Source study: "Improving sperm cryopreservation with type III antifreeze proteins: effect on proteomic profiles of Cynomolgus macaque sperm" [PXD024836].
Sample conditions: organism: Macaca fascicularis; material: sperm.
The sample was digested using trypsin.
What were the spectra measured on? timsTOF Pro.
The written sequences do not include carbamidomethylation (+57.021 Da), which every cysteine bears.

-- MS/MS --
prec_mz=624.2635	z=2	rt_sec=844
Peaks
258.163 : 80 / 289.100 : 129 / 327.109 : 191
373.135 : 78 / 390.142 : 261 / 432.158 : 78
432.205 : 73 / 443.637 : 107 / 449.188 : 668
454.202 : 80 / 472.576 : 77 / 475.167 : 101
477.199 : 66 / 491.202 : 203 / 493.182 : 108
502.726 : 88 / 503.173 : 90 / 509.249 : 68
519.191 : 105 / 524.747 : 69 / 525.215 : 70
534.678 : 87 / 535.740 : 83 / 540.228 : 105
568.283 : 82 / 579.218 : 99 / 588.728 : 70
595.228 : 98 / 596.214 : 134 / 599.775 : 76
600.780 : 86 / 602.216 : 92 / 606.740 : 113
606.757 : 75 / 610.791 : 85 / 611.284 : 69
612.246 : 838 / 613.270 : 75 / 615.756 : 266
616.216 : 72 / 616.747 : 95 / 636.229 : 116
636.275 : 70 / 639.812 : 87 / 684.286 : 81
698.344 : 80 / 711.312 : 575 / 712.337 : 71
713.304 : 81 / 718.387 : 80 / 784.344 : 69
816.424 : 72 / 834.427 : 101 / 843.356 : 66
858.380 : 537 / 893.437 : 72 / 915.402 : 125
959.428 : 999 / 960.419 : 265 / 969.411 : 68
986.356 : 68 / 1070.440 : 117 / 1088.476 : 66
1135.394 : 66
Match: CQTFVYGGCR - high
PTMs: only the fixed ones; Theoretical neutral mass: 1246.5223 Da; Mass error: -7.9 ppm; Intensity explained: 51%; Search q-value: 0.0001; Termini: one end was not made by the enzyme; Residues whose order the peaks leave open: C1-Q2, G7-R10
Peak identities: 289.100 b2, 390.142 b3, 432.158 y4-NH3, 449.188 y4, 519.191 b4-H2O, 535.740 y9-NH3++, 595.228 y5-NH3, 612.246 y5, 615.756 p-NH3++, 636.275 b5, 711.312 y6, 858.380 y7, 959.428 y8, 1070.440 y9-NH3